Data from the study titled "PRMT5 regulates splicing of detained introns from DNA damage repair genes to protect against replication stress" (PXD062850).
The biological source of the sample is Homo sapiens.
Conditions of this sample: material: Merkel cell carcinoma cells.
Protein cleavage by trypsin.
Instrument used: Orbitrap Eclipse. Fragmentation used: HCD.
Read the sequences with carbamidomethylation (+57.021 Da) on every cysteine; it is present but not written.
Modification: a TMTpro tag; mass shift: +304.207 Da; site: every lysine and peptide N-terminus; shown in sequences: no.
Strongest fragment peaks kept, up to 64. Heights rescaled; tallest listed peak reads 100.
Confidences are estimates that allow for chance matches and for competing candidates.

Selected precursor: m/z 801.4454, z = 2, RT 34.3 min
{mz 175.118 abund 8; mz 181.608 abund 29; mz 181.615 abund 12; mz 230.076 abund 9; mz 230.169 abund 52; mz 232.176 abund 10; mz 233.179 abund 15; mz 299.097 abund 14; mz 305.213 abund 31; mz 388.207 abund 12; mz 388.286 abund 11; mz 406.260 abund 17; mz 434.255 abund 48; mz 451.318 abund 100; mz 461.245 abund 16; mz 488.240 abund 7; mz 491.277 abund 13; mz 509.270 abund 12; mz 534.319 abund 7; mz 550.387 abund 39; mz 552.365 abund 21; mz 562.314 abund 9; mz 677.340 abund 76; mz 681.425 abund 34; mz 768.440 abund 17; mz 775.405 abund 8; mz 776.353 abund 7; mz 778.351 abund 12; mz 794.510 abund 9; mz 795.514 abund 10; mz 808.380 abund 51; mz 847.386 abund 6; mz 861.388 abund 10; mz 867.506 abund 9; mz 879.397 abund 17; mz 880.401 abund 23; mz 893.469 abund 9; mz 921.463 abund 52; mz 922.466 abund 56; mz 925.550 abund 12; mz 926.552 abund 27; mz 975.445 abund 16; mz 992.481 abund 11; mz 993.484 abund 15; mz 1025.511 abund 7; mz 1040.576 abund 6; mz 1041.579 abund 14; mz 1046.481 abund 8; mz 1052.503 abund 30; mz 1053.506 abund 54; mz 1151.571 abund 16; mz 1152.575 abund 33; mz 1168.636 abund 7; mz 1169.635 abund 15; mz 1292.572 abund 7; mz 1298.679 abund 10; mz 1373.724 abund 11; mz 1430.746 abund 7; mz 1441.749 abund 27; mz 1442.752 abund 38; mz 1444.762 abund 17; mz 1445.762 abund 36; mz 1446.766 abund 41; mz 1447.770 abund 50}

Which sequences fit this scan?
{"EGADMLMVK": 0.99}

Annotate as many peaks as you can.
305.21 -> cleaved tag, 406.26 -> a1, 434.26 -> b1, 451.32 -> y1, 491.28 -> b2, 534.32 -> a3, 550.39 -> y2, 562.31 -> b3, 677.34 -> b4, 681.43 -> y3, 794.51 -> y4, 808.38 -> b5, 893.47 -> a6, 921.46 -> b6, 922.47 -> b6 iso1, 925.55 -> y5, 1040.58 -> y6, 1052.50 -> b7, 1151.57 -> b8, 1168.64 -> y8